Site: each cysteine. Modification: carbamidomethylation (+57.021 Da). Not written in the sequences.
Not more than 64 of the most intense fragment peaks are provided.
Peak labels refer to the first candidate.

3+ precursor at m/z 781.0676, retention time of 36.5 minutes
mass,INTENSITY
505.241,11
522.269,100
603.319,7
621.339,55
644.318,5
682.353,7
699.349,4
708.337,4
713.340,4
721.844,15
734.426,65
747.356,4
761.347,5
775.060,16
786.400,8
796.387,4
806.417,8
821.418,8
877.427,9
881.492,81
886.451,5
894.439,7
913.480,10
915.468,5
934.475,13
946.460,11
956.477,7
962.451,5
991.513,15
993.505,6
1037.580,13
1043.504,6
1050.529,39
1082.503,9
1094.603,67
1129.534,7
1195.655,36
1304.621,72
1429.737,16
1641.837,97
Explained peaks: 505.241 y4-NH3+; 522.269 y4+; 621.339 y5+; 682.353 b7-H2O+; 734.426 y6+; 775.060 precursor-H2O+++; 821.418 y14++; 881.492 y7+; 894.439 b9-H2O+; 993.505 b19-H2O++; 1037.580 y8+; 1050.529 y19++; 1094.603 y9+; 1195.655 y10+; 1304.621 b13+; 1641.837 y14+
Top hit: QLDASGKPDSFTGK[Formyl]FLVPSYR
Certainty: very likely
Molecular formula: C106H161N27O33; Precursor mass error: +2.5 ppm; Intensity explained: 79%; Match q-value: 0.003; Protein match: Oxygen-evolving enhancer protein 1-1, chloroplastic (PSBO1, P23321); Protein positions: 217-237; Taxon: Arabidopsis thaliana; Stretches of unproven order: Q1-L2, D3-K7, P8-F11, P18-R21

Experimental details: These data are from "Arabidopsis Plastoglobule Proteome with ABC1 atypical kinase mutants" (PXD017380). The sample analysed here came from Arabidopsis thaliana. Experimental condition: strain: Col-0; time: 2.5 weeks growth; medium: soil, 16 hour photoperiod. The proteins were cleaved with trypsin. The instrument was Q Exactive.